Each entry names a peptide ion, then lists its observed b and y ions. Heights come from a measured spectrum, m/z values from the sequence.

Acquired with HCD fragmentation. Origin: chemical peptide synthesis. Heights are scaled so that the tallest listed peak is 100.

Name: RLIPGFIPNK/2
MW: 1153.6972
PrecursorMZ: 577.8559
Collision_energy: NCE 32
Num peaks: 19
147.11 10 y1
261.16 14 y2
270.19 1 b2
342.71 1 b6(2+)
358.21 100 y3
383.28 10 b3
386.72 1 y7(2+)
399.26 1 b7(2+)
447.78 1 b8(2+)
471.29 4 y4
480.33 1 b4
537.35 8 b5
618.36 1 y5
684.42 41 b6
772.44 5 y7
797.50 100 b7
885.52 1 y8
998.60 1 y9
1008.60 9 b9

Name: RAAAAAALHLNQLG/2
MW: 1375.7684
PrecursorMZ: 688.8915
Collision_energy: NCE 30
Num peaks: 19
189.12 7 y2
317.18 3 y3
417.24 46 b9(2+)
431.22 4 y4
441.26 2 b5
473.78 25 b10(2+)
512.29 4 b6
530.80 39 b11(2+)
544.31 3 y5
583.33 9 b7
594.83 100 b12(2+)
651.38 41 b13(2+)
681.37 10 y6
696.42 33 b8
794.45 1 y7
833.47 22 b9
865.49 1 y8
946.56 14 b10
1060.60 5 b11

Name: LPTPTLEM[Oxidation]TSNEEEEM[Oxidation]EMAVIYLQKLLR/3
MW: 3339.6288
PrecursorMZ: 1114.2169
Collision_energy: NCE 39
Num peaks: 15
175.12 100 y1
211.14 73 b2
288.20 27 y2
312.19 47 b3
401.29 15 y3
510.29 19 b5
529.38 17 y4
657.44 27 y5
770.52 36 y6
899.45 16 b8
933.59 97 y7
1046.67 85 y8
1145.74 42 y9
1216.78 53 y10
1347.82 19 y11

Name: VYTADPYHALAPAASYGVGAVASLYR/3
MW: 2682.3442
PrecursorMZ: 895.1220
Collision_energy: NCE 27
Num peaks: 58
175.12 4 y1
263.14 7 b2
338.18 7 y2
364.19 4 b3
435.22 1 b4
451.27 6 y3
468.27 1 y9(2+)
496.78 1 y10(2+)
509.74 1 b9(2+)
538.30 22 y4
550.25 4 b5
566.28 1 b10(2+)
578.31 3 y11(2+)
601.80 3 b11(2+)
609.34 31 y5
650.32 4 b12(2+)
657.35 1 y13(2+)
685.84 8 b13(2+)
708.40 26 y6
721.36 11 b14(2+)
741.39 14 y15(2+)
764.88 10 b15(2+)
776.91 3 y16(2+)
779.44 24 y7
810.37 1 b7
836.46 100 y8
846.41 3 b16(2+)
874.92 24 b17(2+)
924.45 5 b18(2+)
935.53 21 y9
947.43 2 b8
952.96 6 b19(2+)
988.48 4 b20(2+)
992.55 58 y10
1018.46 3 b9
1038.02 1 b21(2+)
1067.56 2 y21(2+)
1073.53 1 b22(2+)
1117.05 1 b23(2+)
1125.07 1 y22(2+)
1131.55 12 b10
1155.62 13 y11
1160.59 1 y23(2+)
1202.58 45 b11
1211.11 6 y24(2+)
1242.65 12 y12
1292.65 1 y25(2+)
1299.64 1 b12
1313.68 3 y13
1370.67 5 b13
1384.72 2 y14
1441.71 7 b14
1481.77 4 y15
1528.74 5 b15
1552.81 1 y16
1665.90 1 y17
1691.81 2 b16
1748.83 1 b17

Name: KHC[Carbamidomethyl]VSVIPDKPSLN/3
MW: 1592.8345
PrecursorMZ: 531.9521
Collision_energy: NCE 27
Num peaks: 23
133.06 8 y1
246.14 1 y2
263.13 1 b4(2+)
266.16 2 b2
306.65 3 b5(2+)
333.18 5 y3
356.18 24 b6(2+)
385.71 77 y7(2+)
412.73 23 b7(2+)
426.19 1 b3
430.23 15 y4
442.25 6 y8(2+)
461.25 1 b8(2+)
525.26 4 b4
558.32 4 y5
612.29 5 b5
673.35 5 y6
674.86 1 b12(2+)
711.36 58 b6
731.40 2 b13(2+)
770.40 100 y7
824.44 19 b7
883.49 3 y8

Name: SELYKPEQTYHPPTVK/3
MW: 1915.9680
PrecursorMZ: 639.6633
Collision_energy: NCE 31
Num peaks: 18
147.11 54 y1
217.08 75 b2
246.18 8 y2
311.17 9 b5(2+)
330.17 44 b3
347.23 8 y3
541.33 100 y5
648.83 73 y11(2+)
678.39 24 y6
688.83 17 b11(2+)
712.88 36 y12(2+)
737.35 11 b12(2+)
794.41 26 y13(2+)
836.40 21 b14(2+)
847.42 15 b7
850.95 27 y14(2+)
885.94 20 b15(2+)
1296.66 23 y11

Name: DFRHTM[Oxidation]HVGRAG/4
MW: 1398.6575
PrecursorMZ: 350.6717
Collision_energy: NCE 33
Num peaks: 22
147.08 2 y2
230.14 7 y5(2+)
263.10 1 b2
278.63 4 b4(2+)
298.67 17 y6(2+)
303.18 4 y3
314.47 1 b7(3+)
329.16 4 b5(2+)
360.20 100 y4
372.18 1 y7(2+)
379.86 1 y10(3+)
402.68 2 b6(2+)
419.20 5 b3
422.71 1 y8(2+)
428.88 1 y11(3+)
459.27 47 y5
471.21 1 b7(2+)
491.24 1 y9(2+)
556.26 3 b4
596.33 7 y6
657.31 2 b5
804.35 3 b6

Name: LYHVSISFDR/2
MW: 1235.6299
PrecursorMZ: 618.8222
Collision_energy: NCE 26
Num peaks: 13
175.12 8 y1
277.15 2 b2
414.21 31 b3
480.75 100 y8(2+)
513.28 13 b4
524.25 7 y4
562.28 20 y9(2+)
600.31 7 b5
637.33 7 y5
724.36 46 y6
823.43 33 y7
960.49 12 y8
1062.53 1 b9

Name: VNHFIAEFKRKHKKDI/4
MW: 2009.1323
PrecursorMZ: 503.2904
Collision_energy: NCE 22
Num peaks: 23
132.10 8 y1
214.12 13 b2
320.69 2 y5(2+)
351.18 7 b3
375.22 3 y3
400.58 32 y9(3+)
443.60 3 y10(3+)
467.28 4 y11(3+)
498.25 5 b4
504.97 5 y12(3+)
526.84 3 y8(2+)
553.99 26 y13(3+)
588.68 5 b14(3+)
599.68 100 y14(3+)
611.33 4 b5
627.02 16 b15(3+)
637.70 45 y15(3+)
664.89 9 y10(2+)
682.37 2 b6
700.41 12 y11(2+)
756.95 3 y12(2+)
811.41 7 b7
830.49 2 y13(2+)

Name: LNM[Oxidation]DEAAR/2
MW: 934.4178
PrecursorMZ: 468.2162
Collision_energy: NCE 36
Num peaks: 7
175.12 57 y1
228.13 19 b2
246.16 18 y2
317.19 58 y3
446.24 100 y4
561.26 76 y5
708.30 20 y6

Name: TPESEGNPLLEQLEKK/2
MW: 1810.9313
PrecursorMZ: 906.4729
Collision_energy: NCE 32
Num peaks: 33
147.11 8 y1
199.11 34 b2
275.21 26 y2
328.15 26 b3
404.25 12 y3
415.18 16 b4
517.33 14 y4
544.22 14 b5
549.33 6 y9(2+)
601.25 8 b6
634.86 3 y11(2+)
645.39 20 y5
699.39 2 y12(2+)
715.29 24 b7
742.90 12 y13(2+)
774.44 33 y6
807.42 7 y14(2+)
812.34 2 b8
855.95 40 y15(2+)
887.52 23 y7
925.43 8 b9
1000.60 7 y8
1038.51 7 b10
1097.66 100 y9
1167.55 5 b11
1211.70 13 y10
1268.72 38 y11
1295.61 3 b12
1397.76 15 y12
1408.70 2 b13
1484.80 26 y13
1537.74 2 b14
1613.84 13 y14